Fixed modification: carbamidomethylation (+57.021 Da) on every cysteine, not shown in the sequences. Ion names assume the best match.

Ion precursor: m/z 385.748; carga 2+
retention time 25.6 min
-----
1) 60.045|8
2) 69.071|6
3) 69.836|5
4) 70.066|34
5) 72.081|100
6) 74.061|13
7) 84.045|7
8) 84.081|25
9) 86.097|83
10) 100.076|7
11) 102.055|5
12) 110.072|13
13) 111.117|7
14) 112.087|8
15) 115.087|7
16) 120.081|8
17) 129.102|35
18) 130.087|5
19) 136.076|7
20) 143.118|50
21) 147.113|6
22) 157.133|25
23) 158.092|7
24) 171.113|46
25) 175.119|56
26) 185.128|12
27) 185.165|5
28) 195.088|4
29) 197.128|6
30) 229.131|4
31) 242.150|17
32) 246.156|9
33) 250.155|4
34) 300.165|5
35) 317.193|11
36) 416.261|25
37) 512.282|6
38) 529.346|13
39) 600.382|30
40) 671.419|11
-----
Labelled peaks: y1 = 175.119, y2 = 246.156, y3 = 317.193, y4 = 416.261, y5 = 529.346, y6 = 600.382, y7 = 671.419, b2 = 171.113, b3 = 242.150, y1-NH3 = 158.092, y2-NH3 = 229.131, y3-NH3 = 300.165, a2 = 143.118, int. AL-CO = 157.133, int. AL = 185.128, imm(V) = 72.081, imm(L/I) = 86.097, imm(R-NH3) = 112.087
Top candidate: VAALVAAR
Match confidence: 99%
Other possibilities: none in contention
Chemical formula: C34H63N11O9 | Explained intensity: 69% | Order not shown by the fragments: none

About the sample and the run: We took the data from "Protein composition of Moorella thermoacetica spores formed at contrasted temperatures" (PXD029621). The biological material was derived from Moorella thermoacetica ATCC 39073. Sample details: strain: ATCC 39073; material: spores; treatment: sporulation at 55 °C; medium: meat liver agar; extract: total spore protein extract. Enzymatic digestion was performed using trypsin. Instrument: Exactive Plus; fragmentation: HCD.